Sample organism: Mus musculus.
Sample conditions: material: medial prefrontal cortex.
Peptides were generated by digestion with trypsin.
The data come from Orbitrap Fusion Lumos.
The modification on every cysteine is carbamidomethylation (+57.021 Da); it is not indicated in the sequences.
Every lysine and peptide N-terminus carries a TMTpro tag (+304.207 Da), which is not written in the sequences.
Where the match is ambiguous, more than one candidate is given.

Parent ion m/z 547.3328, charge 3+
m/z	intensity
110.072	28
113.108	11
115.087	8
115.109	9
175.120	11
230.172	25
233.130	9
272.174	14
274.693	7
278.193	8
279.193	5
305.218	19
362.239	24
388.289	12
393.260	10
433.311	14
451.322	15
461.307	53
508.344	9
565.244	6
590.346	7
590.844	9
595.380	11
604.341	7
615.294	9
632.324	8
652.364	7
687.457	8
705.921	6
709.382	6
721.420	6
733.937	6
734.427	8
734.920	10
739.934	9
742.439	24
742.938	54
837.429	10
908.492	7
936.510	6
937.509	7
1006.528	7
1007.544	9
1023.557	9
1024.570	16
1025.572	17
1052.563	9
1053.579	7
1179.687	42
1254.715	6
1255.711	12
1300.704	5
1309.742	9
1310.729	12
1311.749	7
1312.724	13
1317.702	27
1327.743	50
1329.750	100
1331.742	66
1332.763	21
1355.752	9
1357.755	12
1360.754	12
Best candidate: GVPYSQRPK [98%]
Chemical formula: C62[13C]14H124N16[15N]4O19; Monoisotopic mass: 1638.9703 Da; Precursor mass error: +3.8 ppm; Intensity explained: 21%; Cleavages seen: 6 of 8; Protein match: Plexin-A1 (Plxna1, P70206)
Matched peaks: 274.69 is y2²⁺, 305.22 is tag ion, 362.24 is b1, 433.31 is a2, 451.32 is y1, 461.31 is b2, 590.35 is y7²⁺, 590.84 is y7²⁺ M+1, 687.46 is y3-NH3, 721.42 is b4, 936.51 is b6, 1179.69 is y7